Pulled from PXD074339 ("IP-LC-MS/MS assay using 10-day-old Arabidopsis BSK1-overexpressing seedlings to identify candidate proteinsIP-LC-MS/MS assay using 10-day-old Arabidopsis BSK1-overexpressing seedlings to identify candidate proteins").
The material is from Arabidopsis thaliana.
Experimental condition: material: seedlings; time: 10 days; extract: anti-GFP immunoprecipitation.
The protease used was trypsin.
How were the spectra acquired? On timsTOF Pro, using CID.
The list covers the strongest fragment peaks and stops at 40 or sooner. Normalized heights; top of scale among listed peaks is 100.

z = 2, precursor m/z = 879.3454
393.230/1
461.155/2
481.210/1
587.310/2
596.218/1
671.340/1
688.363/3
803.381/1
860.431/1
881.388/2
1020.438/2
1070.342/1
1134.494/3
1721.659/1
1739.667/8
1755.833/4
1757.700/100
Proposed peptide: GGEGC[Carbamidomethyl]YNC[Carbamidomethyl]GDTGHFAR - fairly confident, 90%
Modifications: carbamidomethylation on C5 and carbamidomethylation on C8 | Calculated mass: 1756.6682 Da | Intensity explained: 86% | Bonds covered: 7 of 15 | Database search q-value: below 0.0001 | Observed mass: 1756.676 Da | Stretches of unproven order: G1-C5, C8-G9, G12-H13, F14-R16
Labelled peaks:
393.230,y3+
461.155,b5+
587.310,y5+
671.340,y6-NH3+
688.363,y6+
803.381,y7+
1020.438,y9+
1070.342,b10+
1134.494,y10+
1757.700,precursor+